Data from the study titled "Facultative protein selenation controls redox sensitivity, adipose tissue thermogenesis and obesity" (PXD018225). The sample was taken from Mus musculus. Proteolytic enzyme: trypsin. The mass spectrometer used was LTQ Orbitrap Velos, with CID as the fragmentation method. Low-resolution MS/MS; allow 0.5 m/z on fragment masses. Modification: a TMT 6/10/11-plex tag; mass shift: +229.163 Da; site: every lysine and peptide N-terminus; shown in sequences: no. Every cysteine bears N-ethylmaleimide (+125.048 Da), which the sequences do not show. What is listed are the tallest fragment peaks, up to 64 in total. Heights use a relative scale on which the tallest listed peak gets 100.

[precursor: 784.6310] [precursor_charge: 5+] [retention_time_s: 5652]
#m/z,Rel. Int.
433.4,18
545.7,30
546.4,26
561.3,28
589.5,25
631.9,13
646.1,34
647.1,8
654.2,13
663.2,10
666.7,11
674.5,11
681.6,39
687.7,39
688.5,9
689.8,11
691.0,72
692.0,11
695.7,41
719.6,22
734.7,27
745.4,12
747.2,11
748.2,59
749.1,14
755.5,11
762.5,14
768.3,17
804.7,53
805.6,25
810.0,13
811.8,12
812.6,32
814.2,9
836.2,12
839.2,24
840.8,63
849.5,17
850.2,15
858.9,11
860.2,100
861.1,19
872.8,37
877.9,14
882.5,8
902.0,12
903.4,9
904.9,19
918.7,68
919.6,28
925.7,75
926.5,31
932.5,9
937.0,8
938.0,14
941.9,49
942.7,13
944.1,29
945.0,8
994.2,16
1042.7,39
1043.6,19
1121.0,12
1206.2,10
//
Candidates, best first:
- KFIQDSIFGLCPHMTEDNKDLIQGK (0.99)
Modifications: only the fixed ones
Intensity explained: 46%
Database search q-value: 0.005
Protein's organism: Mus musculus
Observed mass: 3918.119 Da
Order not fixed by the main ion series: K1-D5, T15-D17, N18-L21, G24-K25
Fragment annotation: 433.4: y2 | 561.3: y3 | 589.5: b6(2+) | 646.1: b7(2+) | 674.5: y4 | 687.7: y8(2+) | 691.0: b13(3+) | 695.7: y14(3+) | 719.6: b8(2+) | 748.2: b9(2+) | 804.7: b10(2+) | 860.2: y11(2+) | 918.7: b11(2+) | 925.7: y12(2+) | 944.1: y20(3+) | 994.2: y13(2+) | 1042.7: y14(2+)